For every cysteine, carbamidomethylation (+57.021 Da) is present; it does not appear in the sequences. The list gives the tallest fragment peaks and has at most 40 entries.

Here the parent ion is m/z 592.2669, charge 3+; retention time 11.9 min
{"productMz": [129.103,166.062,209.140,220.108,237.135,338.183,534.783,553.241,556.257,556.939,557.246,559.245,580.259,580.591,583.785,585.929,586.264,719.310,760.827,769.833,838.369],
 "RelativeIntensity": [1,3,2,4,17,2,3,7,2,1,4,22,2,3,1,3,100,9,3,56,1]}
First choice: VHTGERPVECSECSK (low, 60%)
Labelled peaks:
- 129.103: y(1)-H2O
- 209.140: a(2)
- 237.135: b(2)
- 338.183: b(3)
- 559.245: y(14)+++
- 586.264: p-H2O+++
- 719.310: y(12)++
- 760.827: y(13)-H2O++
- 769.833: y(13)++
- 838.369: y(14)++

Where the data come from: Experimental condition: run type: standard. Ion dissociation was performed by HCD. Source: synthetic peptides.